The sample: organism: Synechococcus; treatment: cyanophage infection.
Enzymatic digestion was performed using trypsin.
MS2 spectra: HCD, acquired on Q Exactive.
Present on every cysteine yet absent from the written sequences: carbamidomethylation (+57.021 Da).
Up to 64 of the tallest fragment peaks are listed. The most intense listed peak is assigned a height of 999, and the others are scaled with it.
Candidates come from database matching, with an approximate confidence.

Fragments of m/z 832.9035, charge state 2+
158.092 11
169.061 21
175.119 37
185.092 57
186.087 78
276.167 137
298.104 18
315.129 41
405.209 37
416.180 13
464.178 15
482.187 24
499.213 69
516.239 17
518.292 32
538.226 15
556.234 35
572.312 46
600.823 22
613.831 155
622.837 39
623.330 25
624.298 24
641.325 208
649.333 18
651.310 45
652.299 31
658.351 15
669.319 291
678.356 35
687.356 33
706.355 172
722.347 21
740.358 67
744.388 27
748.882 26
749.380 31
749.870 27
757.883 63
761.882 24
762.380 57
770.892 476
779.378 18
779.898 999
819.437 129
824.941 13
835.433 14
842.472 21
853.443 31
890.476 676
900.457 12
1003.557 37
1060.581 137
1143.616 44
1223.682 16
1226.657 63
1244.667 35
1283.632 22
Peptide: [Acetyl]-ANETM[Oxidation]GIALGMIETR
How sure: very high, 99%
PTMs: acetylation on the N-terminus and oxidation on M5
Intensity explained: 31%
Backbone bonds with an ion: 10 of 14
Precursor neutral mass: 1663.792 Da
Residues whose order the peaks leave open: A1-M5
Marked peaks:
y1-NH3 158.092
y1 175.119
y2 276.167
y3 405.209
y4 518.292
y5 649.333
y6 706.355
y7 819.437
y8 890.476
y9 1003.557
y10 1060.581
y11-CH4SO 1143.616
y12-CH4SO 1244.667